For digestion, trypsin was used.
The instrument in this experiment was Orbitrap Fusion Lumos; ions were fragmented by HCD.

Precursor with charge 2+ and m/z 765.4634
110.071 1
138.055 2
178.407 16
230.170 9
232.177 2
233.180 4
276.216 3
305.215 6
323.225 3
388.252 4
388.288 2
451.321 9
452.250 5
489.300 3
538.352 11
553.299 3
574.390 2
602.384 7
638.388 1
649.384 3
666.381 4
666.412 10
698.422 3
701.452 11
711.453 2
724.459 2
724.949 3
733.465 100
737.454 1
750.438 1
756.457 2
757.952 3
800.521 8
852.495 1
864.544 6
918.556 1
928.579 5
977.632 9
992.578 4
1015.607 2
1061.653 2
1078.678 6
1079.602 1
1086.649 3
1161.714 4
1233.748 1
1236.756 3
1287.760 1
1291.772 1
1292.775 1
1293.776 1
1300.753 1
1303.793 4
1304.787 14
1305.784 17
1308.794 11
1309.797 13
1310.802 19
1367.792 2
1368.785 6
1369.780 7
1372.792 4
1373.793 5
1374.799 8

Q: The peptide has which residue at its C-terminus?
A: K, that is, lysine.

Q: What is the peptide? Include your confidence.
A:
* [TMTpro]-M[Oxidation]TLVVQSK[TMTpro] [confident, 99%]

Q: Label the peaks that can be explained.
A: 305.22: intact tag; 451.32: y1; 452.25: b1; 489.30: b2-CH4SO; 538.35: y2; 553.30: b2; 602.38: b3-CH4SO; 638.39: a3; 649.38: y3-NH3; 666.38: b3; 666.41: y3; 701.45: b4-CH4SO; 733.47: prec-CH4SO++; 756.46: prec-H2O++; 800.52: b5-CH4SO; 864.54: y5; 928.58: b6-CH4SO; 977.63: y6; 992.58: b6; 1015.61: b7-CH4SO; 1061.65: y7-NH3; 1078.68: y7; 1079.60: b7

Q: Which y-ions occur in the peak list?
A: y1, y2, y3, y5, y6 and y7.

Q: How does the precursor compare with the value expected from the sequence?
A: The calculated m/z comes out at 765.4645, for an error of -1.4 ppm.

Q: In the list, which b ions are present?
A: b1, b2, b3, b6 and b7.

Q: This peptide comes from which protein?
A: Nardilysin (NRDC, O43847), residues 379 to 386.